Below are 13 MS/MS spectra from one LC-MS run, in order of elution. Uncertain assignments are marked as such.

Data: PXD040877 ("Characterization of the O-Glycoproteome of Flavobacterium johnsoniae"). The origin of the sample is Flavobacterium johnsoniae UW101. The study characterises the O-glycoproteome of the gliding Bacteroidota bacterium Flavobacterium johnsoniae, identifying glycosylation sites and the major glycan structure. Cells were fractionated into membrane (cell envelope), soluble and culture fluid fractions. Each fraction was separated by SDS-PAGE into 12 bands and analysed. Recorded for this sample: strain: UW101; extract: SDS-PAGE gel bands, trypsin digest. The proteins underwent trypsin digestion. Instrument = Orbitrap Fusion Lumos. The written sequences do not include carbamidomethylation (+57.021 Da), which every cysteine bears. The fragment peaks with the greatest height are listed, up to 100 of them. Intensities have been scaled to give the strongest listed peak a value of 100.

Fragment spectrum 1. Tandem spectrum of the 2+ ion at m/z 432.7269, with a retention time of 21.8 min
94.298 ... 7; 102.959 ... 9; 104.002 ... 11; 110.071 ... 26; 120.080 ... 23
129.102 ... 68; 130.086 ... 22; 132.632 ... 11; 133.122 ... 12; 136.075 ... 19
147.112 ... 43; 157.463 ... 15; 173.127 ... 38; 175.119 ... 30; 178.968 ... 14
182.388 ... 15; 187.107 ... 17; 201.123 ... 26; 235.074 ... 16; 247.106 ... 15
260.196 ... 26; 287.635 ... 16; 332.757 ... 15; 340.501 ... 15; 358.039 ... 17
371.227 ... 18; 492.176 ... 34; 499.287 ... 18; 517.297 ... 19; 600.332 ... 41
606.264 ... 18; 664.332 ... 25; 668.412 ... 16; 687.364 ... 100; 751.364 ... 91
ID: LSM(ox)QEIK (confidence 95%)
Monoisotopic mass: 863.4423 Da
Explained intensity: 63%
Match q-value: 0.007
Organism: Flavobacterium johnsoniae
Annotation: 129.102 y(1)-H2O, 130.086 y(1)-NH3, 147.112 y(1), 173.127 a(2), 201.123 b(2), 260.196 y(2), 371.227 y(3)-H2O, 492.176 SM(ox)QE internal, 499.287 y(4)-H2O, 517.297 y(4), 600.332 y(5)-CH4SO, 664.332 y(5), 687.364 y(6)-CH4SO, 751.364 y(6)

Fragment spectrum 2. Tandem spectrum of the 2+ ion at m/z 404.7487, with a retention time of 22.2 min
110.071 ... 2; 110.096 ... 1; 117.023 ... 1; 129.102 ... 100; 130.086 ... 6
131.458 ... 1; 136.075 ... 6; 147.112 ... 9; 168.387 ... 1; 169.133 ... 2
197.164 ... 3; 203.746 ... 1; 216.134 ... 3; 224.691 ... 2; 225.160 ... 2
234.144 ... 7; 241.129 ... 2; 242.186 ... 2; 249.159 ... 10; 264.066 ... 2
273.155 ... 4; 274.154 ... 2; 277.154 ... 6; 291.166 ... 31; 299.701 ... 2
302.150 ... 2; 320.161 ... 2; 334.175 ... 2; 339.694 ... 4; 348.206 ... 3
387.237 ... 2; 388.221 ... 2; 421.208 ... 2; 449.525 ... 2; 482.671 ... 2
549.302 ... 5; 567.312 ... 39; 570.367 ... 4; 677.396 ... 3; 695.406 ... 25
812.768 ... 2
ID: IKYLGSK (confidence 85%)
Monoisotopic mass: 807.4854 Da
Explained intensity: 89%
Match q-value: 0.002
Annotation: 129.102 y(1)-H2O, 130.086 y(1)-NH3, 136.075 imm Y, 147.112 y(1), 216.134 y(2)-H2O, 225.160 b(2)-NH3, 234.144 y(2), 242.186 b(2), 249.159 YL-CO internal, 273.155 y(3)-H2O, 277.154 YL internal, 291.166 y(3), 334.175 YLG internal, 339.694 y(6)-NH3^2+, 348.206 y(6)^2+, 387.237 b(3)-H2O, 388.221 b(3)-NH3, 421.208 YLGS internal, 549.302 y(5)-H2O, 567.312 y(5), 677.396 y(6)-H2O, 695.406 y(6)

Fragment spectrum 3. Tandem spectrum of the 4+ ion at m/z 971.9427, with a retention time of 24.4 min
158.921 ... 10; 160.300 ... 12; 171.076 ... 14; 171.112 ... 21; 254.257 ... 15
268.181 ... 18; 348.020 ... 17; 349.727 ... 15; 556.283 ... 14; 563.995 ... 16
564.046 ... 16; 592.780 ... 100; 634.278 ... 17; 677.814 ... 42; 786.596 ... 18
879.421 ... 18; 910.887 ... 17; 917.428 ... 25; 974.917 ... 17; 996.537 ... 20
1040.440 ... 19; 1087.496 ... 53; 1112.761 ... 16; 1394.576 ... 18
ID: no peptide assigned

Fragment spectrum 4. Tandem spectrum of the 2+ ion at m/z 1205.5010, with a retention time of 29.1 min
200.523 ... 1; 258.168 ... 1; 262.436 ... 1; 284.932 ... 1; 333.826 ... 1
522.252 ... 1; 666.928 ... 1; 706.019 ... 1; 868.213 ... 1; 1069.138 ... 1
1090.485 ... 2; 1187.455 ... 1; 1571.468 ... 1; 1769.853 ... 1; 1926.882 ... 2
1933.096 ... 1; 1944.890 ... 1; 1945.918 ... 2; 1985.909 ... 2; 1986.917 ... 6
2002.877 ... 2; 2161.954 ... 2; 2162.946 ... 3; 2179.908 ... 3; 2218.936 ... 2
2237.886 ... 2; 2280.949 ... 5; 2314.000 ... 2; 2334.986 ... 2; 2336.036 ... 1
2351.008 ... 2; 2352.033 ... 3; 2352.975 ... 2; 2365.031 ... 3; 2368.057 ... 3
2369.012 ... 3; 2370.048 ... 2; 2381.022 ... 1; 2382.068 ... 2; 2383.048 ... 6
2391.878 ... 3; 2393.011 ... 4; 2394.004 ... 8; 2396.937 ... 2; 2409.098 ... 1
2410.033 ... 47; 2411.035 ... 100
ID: no peptide assigned

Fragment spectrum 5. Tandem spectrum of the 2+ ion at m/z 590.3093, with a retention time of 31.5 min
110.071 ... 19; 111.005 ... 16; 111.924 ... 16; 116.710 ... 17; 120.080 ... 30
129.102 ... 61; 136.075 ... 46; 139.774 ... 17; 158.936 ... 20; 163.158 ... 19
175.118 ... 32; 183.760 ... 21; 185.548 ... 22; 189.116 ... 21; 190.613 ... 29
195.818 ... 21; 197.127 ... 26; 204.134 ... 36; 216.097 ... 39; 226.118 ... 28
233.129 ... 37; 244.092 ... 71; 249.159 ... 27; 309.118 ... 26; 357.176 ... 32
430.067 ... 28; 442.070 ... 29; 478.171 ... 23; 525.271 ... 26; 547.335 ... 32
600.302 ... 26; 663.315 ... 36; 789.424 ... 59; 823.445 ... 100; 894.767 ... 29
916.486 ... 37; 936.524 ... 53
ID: NEIFEPFRK (confidence 55%)
Annotation: 120.080 imm F, 129.102 y(1)-H2O, 216.097 a(2), 244.092 b(2), 357.176 b(3), 547.335 y(4), 823.445 y(6), 936.524 y(7)

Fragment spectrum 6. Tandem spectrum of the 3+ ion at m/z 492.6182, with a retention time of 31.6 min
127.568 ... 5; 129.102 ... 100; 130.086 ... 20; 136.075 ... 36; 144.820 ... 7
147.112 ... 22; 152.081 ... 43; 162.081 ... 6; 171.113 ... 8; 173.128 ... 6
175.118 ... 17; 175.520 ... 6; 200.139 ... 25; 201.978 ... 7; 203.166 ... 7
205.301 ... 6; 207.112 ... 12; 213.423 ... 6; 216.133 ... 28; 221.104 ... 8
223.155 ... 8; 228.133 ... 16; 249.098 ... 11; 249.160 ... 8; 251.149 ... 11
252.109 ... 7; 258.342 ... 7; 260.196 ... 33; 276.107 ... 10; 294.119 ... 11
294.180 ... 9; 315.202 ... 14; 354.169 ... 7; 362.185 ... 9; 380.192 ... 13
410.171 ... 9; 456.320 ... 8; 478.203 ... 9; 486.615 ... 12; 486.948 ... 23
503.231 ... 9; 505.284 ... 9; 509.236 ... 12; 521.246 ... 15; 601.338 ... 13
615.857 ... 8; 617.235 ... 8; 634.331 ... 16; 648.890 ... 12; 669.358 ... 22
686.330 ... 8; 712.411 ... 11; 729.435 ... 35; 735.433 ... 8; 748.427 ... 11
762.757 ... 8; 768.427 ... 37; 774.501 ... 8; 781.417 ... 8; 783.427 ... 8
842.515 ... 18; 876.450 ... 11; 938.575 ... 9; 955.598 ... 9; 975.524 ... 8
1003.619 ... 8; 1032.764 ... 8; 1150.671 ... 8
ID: not identified

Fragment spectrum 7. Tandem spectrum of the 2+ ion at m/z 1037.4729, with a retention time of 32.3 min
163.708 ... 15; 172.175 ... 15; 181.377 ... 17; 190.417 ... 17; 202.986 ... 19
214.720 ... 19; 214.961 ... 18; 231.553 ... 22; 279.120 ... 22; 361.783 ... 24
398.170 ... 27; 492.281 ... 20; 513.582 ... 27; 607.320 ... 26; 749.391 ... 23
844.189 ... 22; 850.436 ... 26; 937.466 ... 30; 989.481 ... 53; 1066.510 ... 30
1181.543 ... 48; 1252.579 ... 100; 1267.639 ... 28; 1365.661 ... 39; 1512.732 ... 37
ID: no confident match

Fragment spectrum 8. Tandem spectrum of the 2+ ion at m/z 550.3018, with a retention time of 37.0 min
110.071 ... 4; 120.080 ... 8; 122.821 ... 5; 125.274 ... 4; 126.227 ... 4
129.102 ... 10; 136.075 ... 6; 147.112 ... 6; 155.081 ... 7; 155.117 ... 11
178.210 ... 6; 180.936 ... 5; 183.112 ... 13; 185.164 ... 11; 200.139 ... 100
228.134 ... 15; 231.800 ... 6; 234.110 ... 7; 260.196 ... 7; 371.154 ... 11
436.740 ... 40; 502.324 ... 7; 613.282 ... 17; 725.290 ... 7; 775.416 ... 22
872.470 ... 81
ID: NLPGTDELLK (confidence 90%)
Monoisotopic mass: 1098.5921 Da
Explained intensity: 77%
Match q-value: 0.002
Organism: Flavobacterium johnsoniae
Annotation: 129.102 y(1)-H2O, 147.112 y(1), 155.081 PG internal, 200.139 a(2), 228.134 b(2), 260.196 y(2), 371.154 PGTD internal, 436.740 y(8)^2+, 502.324 y(4), 613.282 PGTDEL internal, 775.416 y(7), 872.470 y(8)

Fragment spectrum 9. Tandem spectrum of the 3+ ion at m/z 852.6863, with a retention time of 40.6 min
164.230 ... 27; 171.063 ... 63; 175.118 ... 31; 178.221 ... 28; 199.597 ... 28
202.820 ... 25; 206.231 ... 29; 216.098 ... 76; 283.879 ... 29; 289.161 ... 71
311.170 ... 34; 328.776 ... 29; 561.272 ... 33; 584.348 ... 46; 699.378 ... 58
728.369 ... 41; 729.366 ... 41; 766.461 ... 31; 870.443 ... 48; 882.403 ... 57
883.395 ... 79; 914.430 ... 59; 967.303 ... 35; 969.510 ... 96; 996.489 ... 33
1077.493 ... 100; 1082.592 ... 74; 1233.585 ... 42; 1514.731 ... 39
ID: none found

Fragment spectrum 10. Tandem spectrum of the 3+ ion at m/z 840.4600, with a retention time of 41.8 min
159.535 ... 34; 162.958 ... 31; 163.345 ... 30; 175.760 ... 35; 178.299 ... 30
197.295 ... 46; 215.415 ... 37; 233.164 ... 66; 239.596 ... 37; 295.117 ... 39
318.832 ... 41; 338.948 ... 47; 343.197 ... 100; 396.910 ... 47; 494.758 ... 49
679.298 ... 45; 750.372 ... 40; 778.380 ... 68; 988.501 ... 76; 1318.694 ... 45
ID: no reliable match

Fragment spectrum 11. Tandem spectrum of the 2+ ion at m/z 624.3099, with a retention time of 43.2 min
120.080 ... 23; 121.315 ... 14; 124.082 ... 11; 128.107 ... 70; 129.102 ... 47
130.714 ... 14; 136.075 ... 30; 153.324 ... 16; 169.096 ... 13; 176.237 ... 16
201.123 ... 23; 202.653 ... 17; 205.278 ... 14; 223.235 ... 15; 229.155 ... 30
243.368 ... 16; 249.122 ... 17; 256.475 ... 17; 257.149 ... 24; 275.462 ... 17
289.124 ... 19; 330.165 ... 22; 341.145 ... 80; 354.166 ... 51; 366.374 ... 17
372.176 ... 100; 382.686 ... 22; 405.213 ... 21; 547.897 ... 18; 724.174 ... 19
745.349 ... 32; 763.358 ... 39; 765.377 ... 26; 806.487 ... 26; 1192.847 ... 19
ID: unknown

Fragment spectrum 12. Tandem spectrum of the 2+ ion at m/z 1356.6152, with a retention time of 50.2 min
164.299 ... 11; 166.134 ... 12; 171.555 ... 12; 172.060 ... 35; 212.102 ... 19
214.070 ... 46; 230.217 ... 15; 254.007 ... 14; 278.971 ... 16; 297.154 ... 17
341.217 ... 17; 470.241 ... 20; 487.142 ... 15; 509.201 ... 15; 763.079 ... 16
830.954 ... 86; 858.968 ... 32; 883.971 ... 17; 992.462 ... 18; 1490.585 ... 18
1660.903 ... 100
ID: not identified

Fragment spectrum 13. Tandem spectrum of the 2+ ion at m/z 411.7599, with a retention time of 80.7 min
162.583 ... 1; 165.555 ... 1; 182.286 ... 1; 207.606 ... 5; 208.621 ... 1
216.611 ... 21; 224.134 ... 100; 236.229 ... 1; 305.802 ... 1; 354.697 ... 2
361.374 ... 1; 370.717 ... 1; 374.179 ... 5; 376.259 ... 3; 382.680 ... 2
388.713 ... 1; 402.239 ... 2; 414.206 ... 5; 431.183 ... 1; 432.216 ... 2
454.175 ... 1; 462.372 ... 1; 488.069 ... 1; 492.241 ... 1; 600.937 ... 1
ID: no confident match